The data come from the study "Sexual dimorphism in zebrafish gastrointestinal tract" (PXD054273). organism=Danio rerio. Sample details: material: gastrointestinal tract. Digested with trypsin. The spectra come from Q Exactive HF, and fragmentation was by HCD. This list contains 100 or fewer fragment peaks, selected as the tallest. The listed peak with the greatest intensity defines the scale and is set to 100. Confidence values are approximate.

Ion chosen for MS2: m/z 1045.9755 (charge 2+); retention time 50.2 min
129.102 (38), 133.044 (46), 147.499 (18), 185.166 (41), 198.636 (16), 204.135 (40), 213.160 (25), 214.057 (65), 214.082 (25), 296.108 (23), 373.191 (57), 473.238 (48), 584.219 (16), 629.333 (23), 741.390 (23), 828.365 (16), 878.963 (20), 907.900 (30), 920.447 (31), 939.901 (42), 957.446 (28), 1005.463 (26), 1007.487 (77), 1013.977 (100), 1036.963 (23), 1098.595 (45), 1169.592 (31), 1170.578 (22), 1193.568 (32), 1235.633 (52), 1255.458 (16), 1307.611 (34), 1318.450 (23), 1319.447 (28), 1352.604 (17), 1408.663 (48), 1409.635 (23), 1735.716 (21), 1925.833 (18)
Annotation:
ion	m/z
y2 +GK	204.135
y5 +PGN[Deamidated]	473.238
y6 +R	629.333
y8 +QY	920.447
y9 +S	1007.487
y10 +W	1193.568
y11 +N	1307.611
y12 +T	1408.663
y15(2+) +C[Carbamidomethyl]YM[Oxidation]	939.901
b2 +LV	213.160
b3 +C[Carbamidomethyl]	373.191
y1-18	129.102
y15-64(2+)	907.900
a2	185.166
precursor-64(2+)	1013.977
precursor-18(2+)	1036.963
C(cam) immonium	133.044
Ranking:
- LVC[Carbamidomethyl]YM[Oxidation]TNWSQYRPGN[Deamidated]GK (highly likely, 95%)
Formula: C91H135N25O28S2
Calculated monoisotopic mass: 2089.9350 Da
Bonds covered: 10 of 16
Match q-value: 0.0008
Observed mass: 2089.936 Da
Stretches of unproven order: L1-V2, Y4-M5, Q10-Y11, P13-N15, G16-K17